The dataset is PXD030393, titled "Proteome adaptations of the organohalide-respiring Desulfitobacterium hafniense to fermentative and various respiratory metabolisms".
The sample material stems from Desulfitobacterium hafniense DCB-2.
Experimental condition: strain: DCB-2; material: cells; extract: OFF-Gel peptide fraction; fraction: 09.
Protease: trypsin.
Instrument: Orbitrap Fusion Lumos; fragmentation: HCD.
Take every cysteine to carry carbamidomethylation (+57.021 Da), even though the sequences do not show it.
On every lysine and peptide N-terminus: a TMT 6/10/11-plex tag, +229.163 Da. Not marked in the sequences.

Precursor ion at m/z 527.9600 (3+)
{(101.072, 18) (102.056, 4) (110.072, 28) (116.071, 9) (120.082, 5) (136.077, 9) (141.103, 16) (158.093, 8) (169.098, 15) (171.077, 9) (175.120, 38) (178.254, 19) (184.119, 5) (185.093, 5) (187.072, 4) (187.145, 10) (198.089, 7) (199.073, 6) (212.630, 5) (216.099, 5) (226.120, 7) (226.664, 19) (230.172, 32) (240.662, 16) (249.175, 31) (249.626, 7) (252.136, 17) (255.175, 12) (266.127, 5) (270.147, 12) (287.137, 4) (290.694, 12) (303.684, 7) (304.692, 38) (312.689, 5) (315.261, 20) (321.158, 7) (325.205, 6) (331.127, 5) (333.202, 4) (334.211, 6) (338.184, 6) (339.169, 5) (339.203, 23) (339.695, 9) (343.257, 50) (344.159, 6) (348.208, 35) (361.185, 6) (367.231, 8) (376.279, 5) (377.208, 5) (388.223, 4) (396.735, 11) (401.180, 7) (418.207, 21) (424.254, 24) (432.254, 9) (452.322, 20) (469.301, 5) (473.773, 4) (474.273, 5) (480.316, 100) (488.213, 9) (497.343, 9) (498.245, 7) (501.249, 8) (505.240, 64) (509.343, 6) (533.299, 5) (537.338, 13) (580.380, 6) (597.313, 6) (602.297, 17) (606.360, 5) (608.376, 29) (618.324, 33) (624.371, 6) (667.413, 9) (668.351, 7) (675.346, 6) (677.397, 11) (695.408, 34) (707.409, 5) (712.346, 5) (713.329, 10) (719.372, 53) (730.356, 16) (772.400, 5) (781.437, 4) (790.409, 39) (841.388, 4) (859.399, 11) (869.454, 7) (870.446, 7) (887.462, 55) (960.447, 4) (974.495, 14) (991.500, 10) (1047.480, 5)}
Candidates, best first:
- LHQSPATLSGGER - 99%
Mods: only the fixed ones; Molecular formula: C64[13C]4H113N20[15N]O22; Theoretical neutral mass: 1580.8474 Da; Backbone bonds with an ion: 11 of 12; From protein: ABC transporter related (Dhaf_0999, B8FYH2); Protein positions: 127-139; Species: Desulfitobacterium hafniense
Marked peaks: imm(Q) (101.07) | imm(E) (102.06) | imm(H) (110.07) | int PA-CO (141.10) | y1-NH3 (158.09) | int PA (169.10) | y1 (175.12) | int SP (185.09) | int GE (187.07) | int QS-H2O (198.09) | int QS (216.10) | whole tag (230.17) | b2++ (240.66) | int PAT-H2O (252.14) | int HQ (266.13) | int PAT (270.15) | y2-NH3 (287.14) | b3++ (304.69) | a1 (315.26) | int SGGE (331.13) | b4-H2O++ (339.20) | b4-NH3++ (339.70) | b1 (343.26) | y3-NH3 (344.16) | b4++ (348.21) | y3 (361.19) | b5-NH3++ (388.22) | b5++ (396.74) | y4-NH3 (401.18) | y4 (418.21) | b6++ (432.25) | a2 (452.32) | b7-H2O++ (473.77) | b2 (480.32) | y5-NH3 (488.21) | y5 (505.24) | a3 (580.38) | b3 (608.38) | y6 (618.32) | a4 (667.41) | b4-H2O (677.40) | b4 (695.41) | y7 (719.37) | y8-H2O (772.40) | y8 (790.41) | y9-H2O (869.45) | y9 (887.46) | y10 (974.50)